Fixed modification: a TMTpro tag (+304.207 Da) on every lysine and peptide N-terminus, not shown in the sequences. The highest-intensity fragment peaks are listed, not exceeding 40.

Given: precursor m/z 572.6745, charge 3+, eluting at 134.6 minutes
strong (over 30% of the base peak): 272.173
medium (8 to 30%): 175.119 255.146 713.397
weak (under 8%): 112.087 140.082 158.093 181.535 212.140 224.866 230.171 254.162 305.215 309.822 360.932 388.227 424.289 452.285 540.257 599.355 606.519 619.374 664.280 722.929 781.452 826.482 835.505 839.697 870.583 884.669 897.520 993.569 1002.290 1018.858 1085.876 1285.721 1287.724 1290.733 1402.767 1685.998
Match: FFNIAKDPR
Estimated probability: 99%
Intensity explained: 76% | Bonds covered: 7 of 8 | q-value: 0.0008 | Protein: Neurofascin (Nfasc, Q810U3) | Location: 81-89 | Species: Mus musculus
Peak identities:
- y1, 175.119
- y2, 272.173
- b1, 452.285
- b2, 599.355
- b3, 713.397
- b4, 826.482
- b5, 897.520
- b7^2+, 722.929
- y1-NH3, 158.093
- y2-H2O, 254.162
- y2-NH3, 255.146
- a1, 424.289
- internal-AKD, 619.374
- imm R-NH3, 112.087
- intact tag, 305.215

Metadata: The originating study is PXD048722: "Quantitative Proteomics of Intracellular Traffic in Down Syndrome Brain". The biological source of the sample is Mus musculus. The sample: strain: Ts65Dn x B6C3F1 offspring; material: cerebral cortex synaptic fraction; extract: Triton-insoluble synaptic fraction. Protease for the digest: trypsin. MS instrument: Orbitrap Fusion.